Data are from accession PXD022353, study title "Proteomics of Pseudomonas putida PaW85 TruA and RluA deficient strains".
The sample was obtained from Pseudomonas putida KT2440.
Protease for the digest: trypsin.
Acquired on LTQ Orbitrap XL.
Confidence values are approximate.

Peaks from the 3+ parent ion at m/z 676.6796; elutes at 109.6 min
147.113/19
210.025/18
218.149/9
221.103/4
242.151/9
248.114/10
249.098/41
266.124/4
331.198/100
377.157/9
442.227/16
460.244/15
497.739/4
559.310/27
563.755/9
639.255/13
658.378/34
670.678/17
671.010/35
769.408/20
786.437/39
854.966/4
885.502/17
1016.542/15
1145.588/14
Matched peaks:
y3+: 331.198
b2-NH3+: 249.098
y7+: 786.437
parent-NH3+++: 671.010
y6+: 658.378
y5+: 559.310
y7-NH3+: 769.408
y1+: 147.113
y8+: 885.502
parent-H2O+++: 670.678
b7++: 442.227
y9+: 1016.542
y4+: 460.244
y10+: 1145.588
b5-NH3+: 639.255
b2-H2O+: 248.114
b3-NH3+: 377.157
b9-NH3++: 563.755
b2+: 266.124
b8-H2O++: 497.739
Top candidate: QHQFDKVEMVQVVEPSK (99%)
Modified residues: none
Mass error: +1.2 ppm
Explained intensity: 91%
Bond coverage: 10 of 16
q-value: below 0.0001
Source protein: Serine--tRNA ligase (serS, Q88FT2)